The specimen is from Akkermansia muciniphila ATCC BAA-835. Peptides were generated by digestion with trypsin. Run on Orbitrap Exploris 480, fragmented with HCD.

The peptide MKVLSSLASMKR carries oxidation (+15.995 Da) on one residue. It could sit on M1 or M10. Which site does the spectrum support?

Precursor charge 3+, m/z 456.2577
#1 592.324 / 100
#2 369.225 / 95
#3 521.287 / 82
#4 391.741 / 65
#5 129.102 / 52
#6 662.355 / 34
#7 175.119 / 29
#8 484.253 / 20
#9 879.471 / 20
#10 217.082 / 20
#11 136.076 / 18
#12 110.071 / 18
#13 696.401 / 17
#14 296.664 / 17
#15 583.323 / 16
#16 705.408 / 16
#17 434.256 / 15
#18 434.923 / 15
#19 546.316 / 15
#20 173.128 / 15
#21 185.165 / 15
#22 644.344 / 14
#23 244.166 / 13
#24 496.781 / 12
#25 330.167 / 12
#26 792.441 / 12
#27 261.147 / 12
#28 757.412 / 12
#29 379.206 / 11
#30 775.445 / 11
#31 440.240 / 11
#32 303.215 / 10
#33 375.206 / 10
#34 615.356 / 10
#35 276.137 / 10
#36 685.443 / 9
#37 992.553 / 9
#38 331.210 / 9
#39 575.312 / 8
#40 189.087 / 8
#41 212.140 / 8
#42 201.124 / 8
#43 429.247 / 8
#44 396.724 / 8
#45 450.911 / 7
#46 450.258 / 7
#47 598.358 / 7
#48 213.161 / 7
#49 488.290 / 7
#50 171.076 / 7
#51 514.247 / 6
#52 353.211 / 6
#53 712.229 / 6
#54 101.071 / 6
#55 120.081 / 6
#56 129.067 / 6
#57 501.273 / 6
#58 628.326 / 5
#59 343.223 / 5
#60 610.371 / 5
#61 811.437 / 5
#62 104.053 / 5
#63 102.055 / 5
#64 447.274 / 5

The modified site is M1, giving M[Oxidation]KVLSSLASMKR. A fit to y4 at 521.287, y5 at 592.324 and b6 at 662.355 is obtained with M1 and not with M10.

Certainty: confident
Assignments:
  104.053 imm(M)
  173.128 LS-CO internal
  175.119 y1
  185.165 VL-CO internal
  201.124 LS internal
  212.140 b2-CH4SO
  213.161 VL internal
  261.147 y4++
  276.137 b2
  296.664 y5++
  303.215 y2
  353.211 y6++
  375.206 b3
  396.724 y7++
  434.256 y3
  434.923 precursor-CH4SO+++
  440.240 y8++
  450.258 precursor-H2O+++
  488.290 b4
  496.781 y9++
  521.287 y4
  546.316 y10++
  592.324 y5
  598.358 b6-CH4SO
  644.344 b6-H2O
  662.355 b6
  705.408 y6
  775.445 b7
  792.441 y7
  879.471 y8
  992.553 y9